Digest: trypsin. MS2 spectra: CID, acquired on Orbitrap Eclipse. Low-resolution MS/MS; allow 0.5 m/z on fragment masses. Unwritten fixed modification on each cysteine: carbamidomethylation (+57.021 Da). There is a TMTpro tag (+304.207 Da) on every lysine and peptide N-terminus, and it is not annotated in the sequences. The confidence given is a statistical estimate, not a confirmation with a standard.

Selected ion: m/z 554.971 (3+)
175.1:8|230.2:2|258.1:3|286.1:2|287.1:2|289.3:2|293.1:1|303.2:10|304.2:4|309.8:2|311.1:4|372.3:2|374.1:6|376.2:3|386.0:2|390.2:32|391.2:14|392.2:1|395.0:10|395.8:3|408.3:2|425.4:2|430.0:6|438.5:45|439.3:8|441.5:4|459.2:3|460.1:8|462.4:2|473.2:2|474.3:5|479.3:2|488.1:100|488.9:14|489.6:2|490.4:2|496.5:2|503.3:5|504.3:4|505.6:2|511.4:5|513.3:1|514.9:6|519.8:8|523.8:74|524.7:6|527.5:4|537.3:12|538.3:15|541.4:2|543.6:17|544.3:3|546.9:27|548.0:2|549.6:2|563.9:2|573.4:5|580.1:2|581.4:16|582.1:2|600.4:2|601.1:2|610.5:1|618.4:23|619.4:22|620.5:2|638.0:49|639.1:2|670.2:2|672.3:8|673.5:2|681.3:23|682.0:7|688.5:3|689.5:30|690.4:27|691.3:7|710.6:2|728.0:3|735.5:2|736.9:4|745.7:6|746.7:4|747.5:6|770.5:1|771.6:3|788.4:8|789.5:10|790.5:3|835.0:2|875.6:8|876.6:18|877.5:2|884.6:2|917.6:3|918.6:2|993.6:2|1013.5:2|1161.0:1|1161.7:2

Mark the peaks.
b6++ 488.1, b5++ 438.5, y3 390.2, y6 689.5, b10++ 681.3, y5 or b3 618.4, y7++ 395.0, y2 303.2, b5 875.6, y7 788.4, y1 175.1, y4 503.3, b1 376.2, y8 917.6, y8++ 459.2, y3-H2O 372.3

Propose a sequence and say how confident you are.
1. ALEQEVADLSQR [0.99]

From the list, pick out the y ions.
y1, y2, y3, y4, y6, y7 and y8.

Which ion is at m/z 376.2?
It is b1 at m/z 376.2: the first residue (A), charge 1+.

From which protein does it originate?
Transcriptional regulatory protein PdtaR (DEJ47_09075, A0A5P2BE13), residues 149 to 160; the same sequence is also encoded elsewhere (other genes: 2).

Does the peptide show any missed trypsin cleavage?
No, none.